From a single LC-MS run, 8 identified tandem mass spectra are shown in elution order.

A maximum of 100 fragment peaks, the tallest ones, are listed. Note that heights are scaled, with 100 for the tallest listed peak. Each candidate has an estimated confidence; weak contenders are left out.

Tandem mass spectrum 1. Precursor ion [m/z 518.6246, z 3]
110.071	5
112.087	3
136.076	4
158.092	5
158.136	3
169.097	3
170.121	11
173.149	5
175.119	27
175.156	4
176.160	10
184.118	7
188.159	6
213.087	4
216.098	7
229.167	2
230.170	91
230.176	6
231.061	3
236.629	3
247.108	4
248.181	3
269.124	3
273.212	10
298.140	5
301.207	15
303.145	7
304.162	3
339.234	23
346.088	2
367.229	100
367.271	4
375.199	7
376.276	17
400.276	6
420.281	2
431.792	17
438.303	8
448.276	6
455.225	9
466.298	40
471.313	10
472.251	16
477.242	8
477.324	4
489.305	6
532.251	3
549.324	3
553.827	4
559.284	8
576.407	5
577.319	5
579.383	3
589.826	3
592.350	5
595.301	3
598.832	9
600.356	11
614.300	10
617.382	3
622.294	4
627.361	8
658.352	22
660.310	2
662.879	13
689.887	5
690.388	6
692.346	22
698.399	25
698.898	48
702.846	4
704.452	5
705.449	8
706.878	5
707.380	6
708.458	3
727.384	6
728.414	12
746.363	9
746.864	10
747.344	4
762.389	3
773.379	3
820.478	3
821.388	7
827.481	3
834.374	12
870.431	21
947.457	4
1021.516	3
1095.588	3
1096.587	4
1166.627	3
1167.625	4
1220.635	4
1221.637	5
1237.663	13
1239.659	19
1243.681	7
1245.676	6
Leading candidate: (+229.16)-AVAEQVLHSQSR
ID confidence: 90%
Peaks accounted for: y1 (175.119), y4 (477.242), y5 (614.300), y6 (727.384), b1 (301.207), b2 (400.276), b3 (471.313), b4 (600.356), b5 (728.414), b6 (827.481), y1-NH3 (158.092), a1 (273.212), immonium H (110.071), immonium R-NH3 (112.087), cleaved tag (230.170)
Further peaks fit a co-eluting peptide: (+229.16)-HVLSSQYRPDVSPAER [z=4] - y2 (304.162), y3 (375.199), b2 (466.298), y4 (472.251), y5 (559.284), b3 (579.383), y6 (658.352), y7 (773.379), y8 (870.431)

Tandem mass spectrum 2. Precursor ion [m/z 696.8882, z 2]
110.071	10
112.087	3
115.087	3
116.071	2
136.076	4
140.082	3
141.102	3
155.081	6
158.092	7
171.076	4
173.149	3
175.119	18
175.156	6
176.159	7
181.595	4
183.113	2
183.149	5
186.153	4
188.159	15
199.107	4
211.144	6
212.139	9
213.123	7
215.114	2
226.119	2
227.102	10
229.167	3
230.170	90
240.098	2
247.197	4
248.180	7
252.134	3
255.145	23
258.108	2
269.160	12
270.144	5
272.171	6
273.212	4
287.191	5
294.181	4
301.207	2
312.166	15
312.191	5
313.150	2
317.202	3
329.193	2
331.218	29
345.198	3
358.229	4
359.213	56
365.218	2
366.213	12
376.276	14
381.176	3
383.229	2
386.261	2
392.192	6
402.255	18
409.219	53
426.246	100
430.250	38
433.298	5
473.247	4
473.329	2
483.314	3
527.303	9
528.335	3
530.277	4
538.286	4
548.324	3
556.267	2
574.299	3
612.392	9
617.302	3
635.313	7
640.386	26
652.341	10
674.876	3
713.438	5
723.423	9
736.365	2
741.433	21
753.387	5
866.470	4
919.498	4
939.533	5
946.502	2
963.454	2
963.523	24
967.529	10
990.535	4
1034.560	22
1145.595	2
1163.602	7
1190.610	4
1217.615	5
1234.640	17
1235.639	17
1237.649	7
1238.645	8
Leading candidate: (+229.16)-EAPLTPEPGPR
ID confidence: 99%
Peaks accounted for: y1 (175.119), y2 (272.171), y3 (329.193), y4 (426.246), y6 (652.341), y7 (753.387), y8 (866.470), y9 (963.523), y10 (1034.560), b1 (359.213), b2 (430.250), b3 (527.303), b4 (640.386), b5 (741.433), b7 (967.529), y1-NH3 (158.092), y2-NH3 (255.145), y3-NH3 (312.166), y4-NH3 (409.219), y6-NH3 (635.313), y7-NH3 (736.365), y9-NH3 (946.502), b5-H2O (723.423), a1 (331.218), a2 (402.255), a4 (612.392), a5 (713.438), a7 (939.533), int. PG (155.081), int. PL-CO (183.149), int. TP (199.107), int. PL (211.144), int. PE (227.102), int. PGP (252.134), int. PLT-H2O (294.181), int. PLT (312.191), int. PEPG (381.176), int. APLT (383.229), int. PLTPE (538.286), immonium R-NH3 (112.087), cleaved tag (230.170)

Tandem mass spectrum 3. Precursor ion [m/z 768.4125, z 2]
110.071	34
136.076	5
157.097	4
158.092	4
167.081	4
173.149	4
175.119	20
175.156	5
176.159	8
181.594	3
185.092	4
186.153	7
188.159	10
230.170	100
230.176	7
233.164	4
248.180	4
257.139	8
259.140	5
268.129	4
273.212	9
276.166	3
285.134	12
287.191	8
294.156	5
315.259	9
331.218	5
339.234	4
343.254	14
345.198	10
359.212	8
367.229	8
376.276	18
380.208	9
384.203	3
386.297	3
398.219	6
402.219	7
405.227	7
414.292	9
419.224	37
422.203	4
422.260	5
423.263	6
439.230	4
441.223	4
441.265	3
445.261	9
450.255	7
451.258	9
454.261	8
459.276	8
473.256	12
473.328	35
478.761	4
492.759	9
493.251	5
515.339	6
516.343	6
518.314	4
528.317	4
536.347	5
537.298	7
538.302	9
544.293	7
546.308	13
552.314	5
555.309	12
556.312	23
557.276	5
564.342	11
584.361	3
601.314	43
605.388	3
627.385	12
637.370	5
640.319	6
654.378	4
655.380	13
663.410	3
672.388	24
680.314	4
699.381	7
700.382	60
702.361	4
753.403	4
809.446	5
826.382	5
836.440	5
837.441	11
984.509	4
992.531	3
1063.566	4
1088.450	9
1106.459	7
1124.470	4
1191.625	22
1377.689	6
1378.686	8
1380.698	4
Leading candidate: (+229.16)-DGAAGVHFIYTR
ID confidence: 99%
Peaks accounted for: y1 (175.119), y2 (276.166), y3 (439.230), y4 (552.314), y5 (699.381), y6 (836.440), y8 (992.531), y9 (1063.566), y11 (1191.625), b1 (345.198), b2 (402.219), b3 (473.256), b4 (544.293), b5 (601.314), b6 (700.382), b7 (837.441), b7++ (419.224), b8 (984.509), b8++ (492.759), y1-NH3 (158.092), y2-NH3 (259.140), y3-NH3 (422.203), a3 (445.261), a6 (672.388), a7 (809.446), int. GVH (294.156), int. VHF (384.203), int. HFI (398.219), int. GVHF (441.223), immonium H (110.071), immonium Y (136.076), cleaved tag (230.170)

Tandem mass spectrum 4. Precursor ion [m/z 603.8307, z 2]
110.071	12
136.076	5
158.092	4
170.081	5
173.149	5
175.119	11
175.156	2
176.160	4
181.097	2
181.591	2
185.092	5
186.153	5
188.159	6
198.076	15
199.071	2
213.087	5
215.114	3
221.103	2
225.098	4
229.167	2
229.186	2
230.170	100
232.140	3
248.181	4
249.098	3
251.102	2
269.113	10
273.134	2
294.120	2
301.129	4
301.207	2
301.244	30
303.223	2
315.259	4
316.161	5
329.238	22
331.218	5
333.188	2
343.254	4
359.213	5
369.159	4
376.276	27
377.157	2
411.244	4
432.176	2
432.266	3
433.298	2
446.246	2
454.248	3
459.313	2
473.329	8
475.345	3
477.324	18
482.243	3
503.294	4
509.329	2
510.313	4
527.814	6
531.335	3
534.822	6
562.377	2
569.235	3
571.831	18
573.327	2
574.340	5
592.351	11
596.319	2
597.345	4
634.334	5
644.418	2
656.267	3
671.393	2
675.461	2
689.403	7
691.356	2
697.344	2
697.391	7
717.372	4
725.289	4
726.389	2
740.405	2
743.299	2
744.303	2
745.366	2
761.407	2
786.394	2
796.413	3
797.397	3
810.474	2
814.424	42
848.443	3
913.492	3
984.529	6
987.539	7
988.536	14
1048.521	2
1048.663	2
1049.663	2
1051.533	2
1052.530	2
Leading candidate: (+229.16)-VPM(+15.99)MGITGR
ID confidence: 90%
Peaks accounted for: y1 (175.119), y2 (232.140), y3 (333.188), y5 (503.294), y6 (634.334), b1 (329.238), b3 (573.327), y1-NH3 (158.092), y2-NH3 (215.114), y3-NH3 (316.161), y7-CH4SO (717.372), y8-CH4SO (814.424), b3-CH4SO (509.329), b5-CH4SO (697.391), b6-CH4SO (810.474), a1 (301.244), parent-CH4SO++ (571.831), cleaved tag (230.170)

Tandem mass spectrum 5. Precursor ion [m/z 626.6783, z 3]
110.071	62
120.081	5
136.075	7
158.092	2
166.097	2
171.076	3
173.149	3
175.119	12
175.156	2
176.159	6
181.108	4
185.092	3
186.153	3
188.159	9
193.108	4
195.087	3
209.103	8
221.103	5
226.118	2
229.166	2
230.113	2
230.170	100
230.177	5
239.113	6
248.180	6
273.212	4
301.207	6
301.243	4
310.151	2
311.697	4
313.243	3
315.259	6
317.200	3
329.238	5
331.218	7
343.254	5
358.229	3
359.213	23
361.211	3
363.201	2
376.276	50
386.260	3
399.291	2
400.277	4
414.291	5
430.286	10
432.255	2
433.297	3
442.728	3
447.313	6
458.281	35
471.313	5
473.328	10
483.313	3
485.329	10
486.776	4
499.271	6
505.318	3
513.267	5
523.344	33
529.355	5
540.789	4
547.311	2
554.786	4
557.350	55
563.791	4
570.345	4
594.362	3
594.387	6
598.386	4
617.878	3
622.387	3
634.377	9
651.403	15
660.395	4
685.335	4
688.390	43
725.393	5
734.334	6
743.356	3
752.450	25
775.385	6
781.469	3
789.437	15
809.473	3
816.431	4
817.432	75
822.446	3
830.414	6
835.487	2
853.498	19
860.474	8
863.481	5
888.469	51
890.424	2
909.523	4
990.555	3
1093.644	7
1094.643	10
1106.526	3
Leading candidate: (+229.16)-EVVMEAHTTQFK(+229.16)
ID confidence: 99%
Peaks accounted for: y1 (376.276), y2 (523.344), y3 (651.403), y4 (752.450), y5 (853.498), y6 (990.555), b1 (359.213), b2 (458.281), b3 (557.350), b4 (688.390), b5 (817.432), b6 (888.469), b7++ (513.267), b8++ (563.791), y3-NH3 (634.377), y5-H2O (835.487), y6-H2O++ (486.776), b8-H2O++ (554.786), a1 (331.218), a2 (430.286), a3 (529.355), a4 (660.395), a5 (789.437), a6 (860.474), int. AH-CO (181.108), int. AH (209.103), int. HT-H2O (221.103), int. TQ (230.113), int. HT (239.113), int. AHT (310.151), immonium H (110.071), immonium F (120.081), cleaved tag (230.170)

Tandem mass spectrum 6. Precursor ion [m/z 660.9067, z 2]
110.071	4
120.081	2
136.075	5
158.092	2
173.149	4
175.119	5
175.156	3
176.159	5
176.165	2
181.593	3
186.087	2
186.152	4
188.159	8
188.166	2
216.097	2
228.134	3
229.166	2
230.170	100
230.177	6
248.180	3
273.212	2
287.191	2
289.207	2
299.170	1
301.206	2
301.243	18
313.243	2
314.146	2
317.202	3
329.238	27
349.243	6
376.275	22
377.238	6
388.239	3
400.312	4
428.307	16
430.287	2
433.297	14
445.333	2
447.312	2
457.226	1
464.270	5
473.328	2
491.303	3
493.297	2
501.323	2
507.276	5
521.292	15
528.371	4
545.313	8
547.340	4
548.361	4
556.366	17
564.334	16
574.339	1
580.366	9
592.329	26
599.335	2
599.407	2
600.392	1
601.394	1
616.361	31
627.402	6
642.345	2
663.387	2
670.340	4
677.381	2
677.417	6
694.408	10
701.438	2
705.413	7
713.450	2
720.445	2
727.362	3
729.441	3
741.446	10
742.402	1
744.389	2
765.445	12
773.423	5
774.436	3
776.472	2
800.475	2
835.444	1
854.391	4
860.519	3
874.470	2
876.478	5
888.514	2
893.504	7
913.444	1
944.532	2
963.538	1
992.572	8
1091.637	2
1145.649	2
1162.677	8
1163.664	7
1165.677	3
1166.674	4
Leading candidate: (+229.16)-VVQANFGK(+229.16)
ID confidence: 99%
Peaks accounted for: y1 (376.275), y2 (433.297), y3 (580.366), y4 (694.408), y5 (765.445), y6 (893.504), y7 (992.572), b1 (329.238), b2 (428.307), b3 (556.366), b4 (627.402), b5 (741.446), b6 (888.514), y4-NH3 (677.381), y6-NH3 (876.478), a1 (301.243), a2 (400.312), a3 (528.371), a4 (599.407), a5 (713.450), a6 (860.519), int. VQA (299.170), int. QAN (314.146), immonium F (120.081), cleaved tag (230.170)

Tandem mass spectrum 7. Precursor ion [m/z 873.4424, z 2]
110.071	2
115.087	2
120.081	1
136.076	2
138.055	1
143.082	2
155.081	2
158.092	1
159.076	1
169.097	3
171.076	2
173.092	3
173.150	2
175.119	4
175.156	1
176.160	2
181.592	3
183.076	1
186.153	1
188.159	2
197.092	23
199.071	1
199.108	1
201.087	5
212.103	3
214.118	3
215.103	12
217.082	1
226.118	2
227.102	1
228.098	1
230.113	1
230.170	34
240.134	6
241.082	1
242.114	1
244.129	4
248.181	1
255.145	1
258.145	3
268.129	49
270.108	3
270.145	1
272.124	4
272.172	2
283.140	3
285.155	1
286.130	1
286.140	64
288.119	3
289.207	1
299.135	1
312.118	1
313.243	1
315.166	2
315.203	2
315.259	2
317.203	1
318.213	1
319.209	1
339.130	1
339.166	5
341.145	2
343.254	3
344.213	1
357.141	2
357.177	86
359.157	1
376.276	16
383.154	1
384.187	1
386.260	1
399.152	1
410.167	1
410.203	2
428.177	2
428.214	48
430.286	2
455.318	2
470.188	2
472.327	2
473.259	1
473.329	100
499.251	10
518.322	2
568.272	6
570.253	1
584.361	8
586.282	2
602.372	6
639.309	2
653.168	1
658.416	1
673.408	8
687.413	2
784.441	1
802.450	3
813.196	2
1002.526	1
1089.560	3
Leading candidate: (+42.01)-ATAAAASASEAEAEPK(+229.16)
ID confidence: 99%
Peaks accounted for: y1 (376.276), y2 (473.329), y3 (602.372), y4 (673.408), y5 (802.450), y7 (1002.526), y8 (1089.560), b2 (215.103), b3 (286.140), b4 (357.177), b5 (428.214), b6 (499.251), b7 (586.282), y2-H2O (455.318), y3-H2O (584.361), y5-H2O (784.441), b2-H2O (197.092), b3-H2O (268.129), b4-H2O (339.166), b5-H2O (410.203), b7-H2O (568.272), b8-H2O (639.309), a3 (258.145), int. AA-CO (115.087), int. AA (143.082), int. TA-H2O (155.081), int. AS (159.076), int. TA (173.092), int. EA-H2O (183.076), int. SE-H2O (199.071), int. EP-CO (199.108), int. EA (201.087), int. AAS-H2O (212.103), int. AAA (214.118), int. SE (217.082), int. TAA-H2O (226.118), int. EP (227.102), int. AAS (230.113), int. TAA (244.129), int. ASE-H2O (270.108), int. AEA (272.124), int. AAAA (285.155), int. ASE (288.119), int. TAAA (315.166), int. ASEA (359.157), cleaved tag (230.170)

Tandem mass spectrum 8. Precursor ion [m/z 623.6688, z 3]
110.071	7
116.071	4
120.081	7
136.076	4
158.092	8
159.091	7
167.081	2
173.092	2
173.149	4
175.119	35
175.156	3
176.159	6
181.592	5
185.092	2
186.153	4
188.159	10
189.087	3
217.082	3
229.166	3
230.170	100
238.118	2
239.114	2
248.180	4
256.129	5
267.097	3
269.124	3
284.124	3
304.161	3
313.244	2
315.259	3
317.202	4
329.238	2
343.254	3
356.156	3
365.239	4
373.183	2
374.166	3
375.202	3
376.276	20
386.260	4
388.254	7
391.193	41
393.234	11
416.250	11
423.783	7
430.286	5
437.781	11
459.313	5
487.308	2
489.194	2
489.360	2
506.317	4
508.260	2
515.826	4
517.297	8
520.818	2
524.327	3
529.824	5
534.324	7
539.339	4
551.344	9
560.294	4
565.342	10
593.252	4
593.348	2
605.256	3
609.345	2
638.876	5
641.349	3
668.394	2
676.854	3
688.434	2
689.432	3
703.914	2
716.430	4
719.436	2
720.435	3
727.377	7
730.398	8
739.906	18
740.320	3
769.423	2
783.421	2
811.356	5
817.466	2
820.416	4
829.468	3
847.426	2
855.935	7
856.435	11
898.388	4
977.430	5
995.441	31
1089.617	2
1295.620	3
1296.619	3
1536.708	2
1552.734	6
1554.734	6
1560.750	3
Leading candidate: (+229.16)-WTK(+229.16)PSAFSDSER
ID confidence: 99%
Peaks accounted for: y1 (175.119), y2 (304.161), y3 (391.193), y5 (593.252), y6 (740.320), y7 (811.356), y8 (898.388), y9 (995.441), y10++ (676.854), y11++ (727.377), b1 (416.250), b2 (517.297), b3++ (437.781), b5++ (529.824), b6++ (565.342), b7++ (638.876), b9++ (739.906), b10++ (783.421), y1-NH3 (158.092), y3-H2O (373.183), y3-NH3 (374.166), y4-NH3 (489.194), y9-H2O (977.430), b5-H2O++ (520.818), a1 (388.254), int. PSA-H2O (238.118), int. PSA (256.129), int. PSAFSD (605.256), immonium F (120.081), immonium W (159.091), cleaved tag (230.170)

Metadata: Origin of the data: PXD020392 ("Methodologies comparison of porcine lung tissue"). Sample species: Sus scrofa domesticus. Lung proteins extracted by boiling in SDS/NP-40 lysis buffer, BCA and in-gel quantitation, TMT 11-plex labelling, peptide fractionation, Orbitrap LC-MS with MS2, SPS-MS3 or RTS-MS3 acquisition. Conditions of this sample: material: lung tissue; tmt mix: control and hydrogen sulfide inhalation lung samples; fraction: fraction 4. Enzymatic digestion was performed using trypsin. Data were collected with HCD fragmentation on Orbitrap Fusion Lumos.